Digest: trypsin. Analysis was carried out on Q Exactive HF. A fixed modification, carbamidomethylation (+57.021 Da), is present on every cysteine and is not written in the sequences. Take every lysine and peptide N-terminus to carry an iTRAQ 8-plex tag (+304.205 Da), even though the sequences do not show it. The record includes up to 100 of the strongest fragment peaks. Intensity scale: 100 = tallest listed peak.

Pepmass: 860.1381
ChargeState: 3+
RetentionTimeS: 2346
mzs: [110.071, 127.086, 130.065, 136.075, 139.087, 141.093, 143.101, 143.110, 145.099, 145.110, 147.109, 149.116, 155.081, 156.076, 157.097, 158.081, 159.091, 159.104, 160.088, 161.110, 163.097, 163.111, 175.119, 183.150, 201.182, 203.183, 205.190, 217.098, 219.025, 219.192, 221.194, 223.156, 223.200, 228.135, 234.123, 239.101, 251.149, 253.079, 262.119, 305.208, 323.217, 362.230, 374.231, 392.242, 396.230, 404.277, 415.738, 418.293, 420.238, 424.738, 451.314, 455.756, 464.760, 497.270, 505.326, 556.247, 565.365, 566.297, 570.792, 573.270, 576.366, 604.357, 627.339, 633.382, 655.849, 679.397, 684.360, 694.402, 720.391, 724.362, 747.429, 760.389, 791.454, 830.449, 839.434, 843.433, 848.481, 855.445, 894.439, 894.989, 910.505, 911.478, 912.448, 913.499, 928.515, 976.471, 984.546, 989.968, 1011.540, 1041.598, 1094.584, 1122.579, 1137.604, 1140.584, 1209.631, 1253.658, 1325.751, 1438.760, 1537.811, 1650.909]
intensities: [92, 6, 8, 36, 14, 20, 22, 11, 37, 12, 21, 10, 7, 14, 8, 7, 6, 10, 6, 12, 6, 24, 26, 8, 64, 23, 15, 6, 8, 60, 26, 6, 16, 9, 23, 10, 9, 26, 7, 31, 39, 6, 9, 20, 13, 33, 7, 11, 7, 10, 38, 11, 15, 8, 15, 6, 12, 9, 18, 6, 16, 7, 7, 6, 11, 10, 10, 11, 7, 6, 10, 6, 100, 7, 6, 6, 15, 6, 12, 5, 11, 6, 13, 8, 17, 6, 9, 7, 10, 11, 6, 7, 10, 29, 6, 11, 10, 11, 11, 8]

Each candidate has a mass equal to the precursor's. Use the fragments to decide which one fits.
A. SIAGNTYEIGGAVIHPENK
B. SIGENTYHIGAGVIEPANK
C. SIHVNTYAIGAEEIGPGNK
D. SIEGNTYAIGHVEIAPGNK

The answer is A. The matched b and y ions number 21 for A, 4 for B, 4 for C and 8 for D.

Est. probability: 99%
Fragment ions:
- y1, 451.314
- y2, 565.365
- y3, 694.402
- y4, 791.454
- y4²⁺, 396.230
- y5, 928.515
- y5²⁺, 464.760
- y6, 1041.598
- y10, 1325.751
- b1, 392.242
- b2, 505.326
- b3, 576.366
- b4, 633.382
- b5, 747.429
- b6, 848.481
- b7, 1011.540
- b8, 1140.584
- b9, 1253.658
- b12, 1438.760
- b13, 1537.811
- b14, 1650.909
- y5-H2O, 910.505
- y5-NH3, 911.478
- y5-H2O²⁺, 455.756
- b8-H2O, 1122.579
- int(IGG), 228.135
- immonium H, 110.071
- immonium Y, 136.075